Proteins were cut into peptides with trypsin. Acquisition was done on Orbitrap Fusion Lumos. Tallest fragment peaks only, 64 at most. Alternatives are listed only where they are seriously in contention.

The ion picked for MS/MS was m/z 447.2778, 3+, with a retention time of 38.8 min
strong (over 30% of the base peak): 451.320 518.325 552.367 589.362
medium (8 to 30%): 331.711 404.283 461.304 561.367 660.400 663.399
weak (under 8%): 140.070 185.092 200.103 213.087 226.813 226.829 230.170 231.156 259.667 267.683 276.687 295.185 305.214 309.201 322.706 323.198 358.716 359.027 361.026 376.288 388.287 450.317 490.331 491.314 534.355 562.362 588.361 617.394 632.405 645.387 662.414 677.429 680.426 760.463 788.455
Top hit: [+304.2071]-VGGAAQTK[+304.2071] - almost certain, 99%
Mods: a TMTpro tag on the N-terminus and a TMTpro tag on K8
Precursor error: -0.1 ppm
Bond coverage: 7 of 7
Residues whose order the peaks leave open: none
Explained peaks:
200.103  internal AQ
267.683  y2-H2O^2
276.687  y2^2
305.214  cleaved tag
331.711  y3-H2O^2
376.288  a1
404.283  b1
451.320  y1
461.304  b2
490.331  a3
518.325  b3
534.355  y2-H2O
552.367  y2
561.367  a4
589.362  b4
632.405  a5
660.400  b5
662.414  y3-H2O
663.399  y3-NH3
680.426  y3
760.463  a6
788.455  b6